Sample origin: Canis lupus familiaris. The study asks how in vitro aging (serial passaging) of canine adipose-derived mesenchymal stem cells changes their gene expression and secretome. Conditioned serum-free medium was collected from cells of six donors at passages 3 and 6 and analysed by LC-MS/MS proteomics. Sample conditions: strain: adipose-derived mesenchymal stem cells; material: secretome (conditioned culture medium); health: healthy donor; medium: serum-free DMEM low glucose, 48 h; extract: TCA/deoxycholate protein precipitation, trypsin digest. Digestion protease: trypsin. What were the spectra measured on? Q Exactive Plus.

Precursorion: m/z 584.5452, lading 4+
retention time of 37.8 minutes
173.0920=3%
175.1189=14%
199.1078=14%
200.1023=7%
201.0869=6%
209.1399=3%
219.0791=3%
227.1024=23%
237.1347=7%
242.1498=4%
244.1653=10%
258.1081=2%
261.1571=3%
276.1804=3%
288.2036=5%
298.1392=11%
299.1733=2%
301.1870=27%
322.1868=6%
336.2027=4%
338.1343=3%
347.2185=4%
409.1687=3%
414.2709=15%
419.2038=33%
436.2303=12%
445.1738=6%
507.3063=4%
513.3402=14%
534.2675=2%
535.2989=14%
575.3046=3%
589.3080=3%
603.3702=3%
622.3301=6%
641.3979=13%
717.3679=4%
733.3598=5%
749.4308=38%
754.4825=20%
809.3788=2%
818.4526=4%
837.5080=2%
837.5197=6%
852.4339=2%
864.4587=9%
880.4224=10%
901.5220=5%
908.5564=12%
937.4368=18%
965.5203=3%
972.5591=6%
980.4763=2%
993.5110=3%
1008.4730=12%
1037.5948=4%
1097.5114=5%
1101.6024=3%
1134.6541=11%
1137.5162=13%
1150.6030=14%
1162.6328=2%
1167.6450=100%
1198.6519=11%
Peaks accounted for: int AE-28 at 173.0920; int EP-28 at 199.1078; b2 at 200.1023; int AE at 201.0869; int VH-28 at 209.1399; int AM(+15.99) at 219.0791; int EP at 227.1024; int VH at 237.1347; int LQ at 242.1498; y2 at 244.1653; int EGA at 258.1081; int AEP at 298.1392; b3 at 299.1733; y3 at 301.1870; int VHV at 336.2027; y4 at 414.2709; b4-17 at 419.2038; b4 at 436.2303; int PEAM(+15.99) at 445.1738; a5 at 507.3063; y5 at 513.3402; b5 at 535.2989; b6 at 622.3301; y6 at 641.3979; b7-18 at 733.3598; y7 at 754.4825; y8-64 at 837.5197; b8 at 880.4224; y8 at 901.5220; y9-64 at 908.5564; b9 at 937.4368; y9 at 972.5591; a10 at 980.4763; b10 at 1008.4730; y10-64 at 1037.5948; y10 at 1101.6024; y11-64 at 1134.6541; b11 at 1137.5162; y11 at 1198.6519
Possible identities: {"AQVHVSEEGAEPEAM(+15.99)LQVLGPK": "very strong"}
Mods: oxidation on M15
Theoretical neutral mass: 2334.1526 Da
Share of listed intensity explained: 61%
Bonds covered: 18 of 21
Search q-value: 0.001
From protein: Gelsolin (GSN, A0A8I3P0N3)
Taxon: Canis lupus
Residues the ladder does not order: A1-Q2, P21-K22